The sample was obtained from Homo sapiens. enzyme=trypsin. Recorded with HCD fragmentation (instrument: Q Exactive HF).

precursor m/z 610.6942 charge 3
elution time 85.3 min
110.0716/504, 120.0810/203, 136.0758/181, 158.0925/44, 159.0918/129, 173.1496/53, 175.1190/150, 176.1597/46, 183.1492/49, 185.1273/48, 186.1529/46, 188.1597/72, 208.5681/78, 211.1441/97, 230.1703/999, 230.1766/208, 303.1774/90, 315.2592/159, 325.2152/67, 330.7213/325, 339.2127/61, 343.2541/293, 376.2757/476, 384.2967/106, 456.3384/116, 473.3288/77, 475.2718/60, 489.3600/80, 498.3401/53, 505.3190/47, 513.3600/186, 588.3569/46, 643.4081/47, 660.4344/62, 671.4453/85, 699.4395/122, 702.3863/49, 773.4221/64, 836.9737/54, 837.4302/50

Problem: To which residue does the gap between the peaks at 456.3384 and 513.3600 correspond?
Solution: gap=57.0216; residue=glycine (G); residue mass=57.0215

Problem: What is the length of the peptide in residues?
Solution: 11 amino acid residues.

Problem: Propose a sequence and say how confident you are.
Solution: (tmt)-LIGWLNEDQRK(tmt) - firm, 99%

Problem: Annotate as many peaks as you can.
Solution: 230.1703: cleaved tag, 376.2757: y1, 330.7213: y3^2+, 343.2541: b1, 513.3600: b3, 315.2592: a1, 159.0918: W immonium, 699.4395: b4, 456.3384: b2, 671.4453: a4, 660.4344: y3, 643.4081: y3-NH3

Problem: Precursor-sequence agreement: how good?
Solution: Using the theoretical m/z of 610.6928, one obtains an error of +2.3 ppm.

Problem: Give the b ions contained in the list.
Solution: b1, b2, b3 and b4.

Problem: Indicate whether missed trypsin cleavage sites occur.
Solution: 1, namely after R10.